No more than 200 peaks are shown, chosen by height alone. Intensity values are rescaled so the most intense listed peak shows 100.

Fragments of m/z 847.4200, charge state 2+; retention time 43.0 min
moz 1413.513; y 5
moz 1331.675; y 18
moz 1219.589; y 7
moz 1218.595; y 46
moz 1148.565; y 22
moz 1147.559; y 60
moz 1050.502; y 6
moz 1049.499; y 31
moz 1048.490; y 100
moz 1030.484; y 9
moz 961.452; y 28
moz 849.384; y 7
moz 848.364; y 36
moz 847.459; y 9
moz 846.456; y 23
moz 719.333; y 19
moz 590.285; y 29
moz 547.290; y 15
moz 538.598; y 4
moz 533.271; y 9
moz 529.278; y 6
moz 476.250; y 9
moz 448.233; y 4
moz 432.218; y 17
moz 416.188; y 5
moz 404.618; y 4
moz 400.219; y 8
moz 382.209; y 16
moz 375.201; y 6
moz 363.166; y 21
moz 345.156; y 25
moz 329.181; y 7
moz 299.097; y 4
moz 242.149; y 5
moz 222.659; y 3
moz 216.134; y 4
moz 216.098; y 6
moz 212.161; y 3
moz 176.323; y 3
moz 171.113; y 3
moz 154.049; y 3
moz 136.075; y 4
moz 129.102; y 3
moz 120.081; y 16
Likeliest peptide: FSQLAVSLEEGTGGGGGK
Chance of being right: 99%
Calculated monoisotopic mass: 1692.8319 Da; Precursor mass error: -3.8 ppm; Share of listed intensity explained: 79%; Cleavages seen: 10 of 17; Neutral mass: 1692.825 Da
Peak assignments:
m/z 1048.49: y12
m/z 1147.56: y13
m/z 1218.60: y14
m/z 1049.50: y12 iso1
m/z 590.29: y8
m/z 961.45: y11
m/z 345.16: b3-H2O
m/z 1148.57: y13 iso1
m/z 363.17: b3
m/z 719.33: y9
m/z 1331.68: y15
m/z 432.22: y6
m/z 120.08: imm F
m/z 547.29: b5
m/z 1030.48: y12-H2O
m/z 476.25: b4
m/z 533.27: y7
m/z 400.22: internal-SQLA
m/z 329.18: internal-SQL
m/z 1219.59: y14 iso1
m/z 1050.50: y12 iso2
m/z 216.10: internal-SQ
m/z 529.28: b5-H2O
m/z 375.20: y5
m/z 242.15: internal-QL
m/z 129.10: y1-H2O
m/z 171.11: internal-AV

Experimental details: The sample under study is from Homo sapiens. MS2 fragmentation method: HCD.